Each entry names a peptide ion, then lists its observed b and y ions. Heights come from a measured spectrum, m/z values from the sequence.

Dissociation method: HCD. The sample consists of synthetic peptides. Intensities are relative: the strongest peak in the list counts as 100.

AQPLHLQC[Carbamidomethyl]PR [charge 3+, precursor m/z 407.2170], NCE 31
> 405.71 = 100 <y6^2>
> 673.35 = 74 <y5>
> 560.26 = 50 <y4>
> 810.40 = 42 <y6>
> 510.77 = 39 <y8^2>
> 200.10 = 24 <b2>
> 432.20 = 16 <y3>
> 462.25 = 15 <y7^2>
> 272.17 = 9 <y2>
> 923.49 = 8 <y7>
> 175.12 = 3 <y1>

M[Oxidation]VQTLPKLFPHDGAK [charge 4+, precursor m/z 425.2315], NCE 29
> 624.31 = 100 <y6>
> 555.31 = 84 <y10^2>
> 370.54 = 66 <y10^3>
> 147.11 = 47 <y1>
> 390.20 = 46 <y4>
> 312.66 = 41 <y6^2>
> 275.17 = 37 <y3>
> 527.26 = 26 <y5>
> 884.46 = 24 <y8>
> 506.78 = 22 <y9^2>
> 771.38 = 22 <y7>
> 662.37 = 18 <y12^2>
> 386.19 = 17 <y7^2>
> 464.27 = 14 <b8^2>
> 408.24 = 13 <y11^3>
> 442.73 = 11 <y8^2>
> 611.85 = 11 <y11^2>
> 484.61 = 9 <y13^3>
> 218.15 = 7 <y2>
> 247.11 = 7 <b2>
> 476.22 = 7 <b4>
> 264.13 = 6 <y5^2>
> 375.17 = 6 <b3>
> 475.25 = 6 <b12^3>
> 1109.61 = 5 <y10>
> 436.91 = 4 <b11^3>
> 441.92 = 4 <y12^3>
> 654.86 = 4 <b11^2>
> 726.40 = 4 <y13^2>
> 1012.56 = 4 <y9>

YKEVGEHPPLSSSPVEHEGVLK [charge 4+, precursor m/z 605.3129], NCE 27
> 525.95 = 100 <y15^3>
> 709.70 = 100 <y20^3>
> 788.42 = 44 <y15^2>
> 843.40 = 44 <b7>
> 666.68 = 38 <y19^3>
> 292.17 = 31 <b2>
> 504.28 = 25 <y9^2>
> 706.34 = 25 <b6>
> 739.90 = 25 <y14^2>
> 633.66 = 19 <y18^3>
> 682.39 = 19 <y6>
> 752.39 = 19 <y21^3>
> 811.43 = 19 <y7>
> 147.11 = 12 <y1>
> 421.21 = 12 <b3>
> 422.20 = 12 <b7^2>
> 1007.55 = 12 <y9>
> 341.70 = 6 <y6^2>
> 520.28 = 6 <b4>
> 687.33 = 6 <b19^3>
> 758.05 = 6 <b21^3>

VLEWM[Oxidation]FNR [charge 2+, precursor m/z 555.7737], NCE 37
> 213.16 = 100 <b2>
> 436.23 = 75 <y3>
> 898.39 = 66 <y6>
> 769.35 = 59 <y5>
> 583.27 = 48 <y4>
> 175.12 = 36 <y1>
> 289.16 = 25 <y2>
> 1011.47 = 14 <y7>
> 342.20 = 11 <b3>
> 385.18 = 9 <y5^2>

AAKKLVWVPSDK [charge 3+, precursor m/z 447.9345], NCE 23
> 446.22 = 100 <y4>
> 448.79 = 37 <b8^2>
> 223.62 = 23 <y4^2>
> 399.26 = 14 <b7^2>
> 545.29 = 11 <y5>
> 600.36 = 9 <y10^2>
> 611.42 = 9 <b6>
> 143.08 = 8 <b2>
> 306.22 = 7 <b6^2>
> 731.37 = 7 <y6>
> 147.11 = 6 <y1>
> 598.35 = 5 <b11^2>
> 797.50 = 5 <b7>
> 896.57 = 5 <b8>
> 366.19 = 4 <y6^2>
> 635.88 = 4 <y11^2>
> 262.14 = 3 <y2>
> 273.15 = 3 <y5^2>
> 349.17 = 3 <y3>
> 512.36 = 2 <b5>
> 536.31 = 2 <y9^2>

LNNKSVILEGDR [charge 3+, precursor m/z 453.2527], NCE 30
> 589.29 = 100 <y5>
> 476.21 = 86 <y4>
> 347.17 = 48 <y3>
> 656.37 = 33 <b6>
> 702.38 = 24 <y6>
> 175.12 = 23 <y1>
> 769.46 = 19 <b7>
> 295.15 = 6 <y5^2>
> 470.27 = 6 <b4>
> 557.30 = 5 <b5>
> 228.13 = 4 <b2>
> 888.48 = 4 <y8>
> 801.45 = 3 <y7>
> 565.81 = 2 <y10^2>
> 290.15 = 1 <y2>
> 882.54 = 1 <b8>

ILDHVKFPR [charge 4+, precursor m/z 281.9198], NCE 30
> 547.34 = 100 <y4>
> 272.17 = 82 <y2>
> 646.40 = 81 <y5>
> 419.24 = 51 <y3>
> 175.12 = 47 <y1>
> 392.23 = 35 <y6^2>
> 449.75 = 28 <y7^2>
> 300.17 = 6 <y7^3>
> 136.59 = 4 <y2^2>
> 183.12 = 4 <y4^3>
> 274.17 = 3 <y4^2>
> 210.12 = 2 <y3^2>
> 261.83 = 2 <y6^3>
> 323.71 = 2 <y5^2>